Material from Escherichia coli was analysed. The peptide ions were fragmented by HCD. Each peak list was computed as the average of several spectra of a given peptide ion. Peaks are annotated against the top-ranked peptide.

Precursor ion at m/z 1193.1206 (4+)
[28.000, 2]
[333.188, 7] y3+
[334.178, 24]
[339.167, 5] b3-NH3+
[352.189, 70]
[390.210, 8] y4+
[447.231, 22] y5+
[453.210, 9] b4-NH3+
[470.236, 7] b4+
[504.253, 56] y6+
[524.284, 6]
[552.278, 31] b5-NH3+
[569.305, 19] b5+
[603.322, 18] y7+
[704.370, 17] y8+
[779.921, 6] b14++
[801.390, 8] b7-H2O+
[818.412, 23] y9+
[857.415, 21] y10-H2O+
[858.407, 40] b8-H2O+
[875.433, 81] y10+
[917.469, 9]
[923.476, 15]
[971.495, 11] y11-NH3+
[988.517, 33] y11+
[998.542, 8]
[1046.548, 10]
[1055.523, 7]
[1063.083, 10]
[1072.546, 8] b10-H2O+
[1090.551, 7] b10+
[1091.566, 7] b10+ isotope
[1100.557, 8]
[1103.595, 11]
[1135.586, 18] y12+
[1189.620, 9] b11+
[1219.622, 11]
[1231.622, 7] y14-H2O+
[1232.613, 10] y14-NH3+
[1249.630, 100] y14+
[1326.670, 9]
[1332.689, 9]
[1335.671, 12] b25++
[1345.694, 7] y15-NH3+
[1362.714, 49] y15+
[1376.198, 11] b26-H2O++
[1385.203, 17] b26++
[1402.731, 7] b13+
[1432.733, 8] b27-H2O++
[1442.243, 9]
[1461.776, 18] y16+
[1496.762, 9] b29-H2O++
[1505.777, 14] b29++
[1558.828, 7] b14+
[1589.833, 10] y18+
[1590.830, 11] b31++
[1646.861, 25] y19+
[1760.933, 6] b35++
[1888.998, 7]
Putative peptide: QVQNVSYGTIVNVRPVQIQGGDDSN[Deamidated]VIGAIGGAVLGGFLGNTVGGGTGR, 0.85 / QVQNVSYGTIVN[Deamidated]VRPVQIQGGDDSNVIGAIGGAVLGGFLGNTVGGGTGR, 0.15
Modified residues: deamidation on N25; Intensity explained: 78%; Order not fixed by the main ion series: Q1-N4, S6-I10, N12-V13, P15-N25, I27-A29, G32-A33, T47-R49